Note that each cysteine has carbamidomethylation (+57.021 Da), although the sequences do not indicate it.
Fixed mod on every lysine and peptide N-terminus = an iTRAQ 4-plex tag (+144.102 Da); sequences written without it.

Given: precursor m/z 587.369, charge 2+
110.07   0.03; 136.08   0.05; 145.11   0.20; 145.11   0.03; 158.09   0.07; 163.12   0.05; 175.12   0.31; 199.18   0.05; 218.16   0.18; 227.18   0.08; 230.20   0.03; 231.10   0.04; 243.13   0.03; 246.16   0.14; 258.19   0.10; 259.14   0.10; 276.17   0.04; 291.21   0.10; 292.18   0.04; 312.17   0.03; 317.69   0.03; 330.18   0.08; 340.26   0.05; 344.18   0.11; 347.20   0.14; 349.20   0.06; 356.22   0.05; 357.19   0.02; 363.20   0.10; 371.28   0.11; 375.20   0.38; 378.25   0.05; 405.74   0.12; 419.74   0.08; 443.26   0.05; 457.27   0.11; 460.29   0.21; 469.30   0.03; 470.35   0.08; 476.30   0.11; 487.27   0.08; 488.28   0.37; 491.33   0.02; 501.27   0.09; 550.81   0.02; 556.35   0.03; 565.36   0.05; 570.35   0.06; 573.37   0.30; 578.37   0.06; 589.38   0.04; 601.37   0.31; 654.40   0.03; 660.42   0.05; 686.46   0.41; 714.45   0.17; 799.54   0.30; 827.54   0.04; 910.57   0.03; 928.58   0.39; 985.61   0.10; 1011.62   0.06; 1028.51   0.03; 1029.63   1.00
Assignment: TEIIILATR, 0.99
Modified residues: only the fixed ones | Formula: C50[13C]3H96N13[15N]O15 | Calculated monoisotopic mass: 1172.7251 Da | Backbone bonds with an ion: 8 of 8 | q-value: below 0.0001 | Protein: Small ribosomal subunit protein uS3 (Rps3, P62908) | Taxon: Mus musculus | Measured neutral mass: 1172.723 Da | Stretches of unproven order: none
Identified fragments:
mz,ion
686.46,y6
928.58,y8
375.20,b2
488.28,b3
601.37,b4
175.12,y1
573.37,y5
799.54,y7
460.29,y4
145.11,whole tag
218.16,a1
714.45,b5
347.20,y3
246.16,b1
259.14,y2-NH3
227.18,internal II
330.18,y3-NH3
158.09,y1-NH3
578.37,precursor-H2O++
340.26,internal III
443.26,y4-NH3
356.22,internal EII
199.18,internal II-CO
276.17,y2
827.54,b6
469.30,internal EIII
910.57,y8-H2O
556.35,y5-NH3
243.13,internal EI
357.19,b2-H2O

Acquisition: Sample from Mus musculus. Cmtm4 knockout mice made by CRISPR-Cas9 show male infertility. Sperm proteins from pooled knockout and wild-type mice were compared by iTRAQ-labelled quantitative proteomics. The enzyme used for digestion was trypsin. Data were collected on Q Exactive.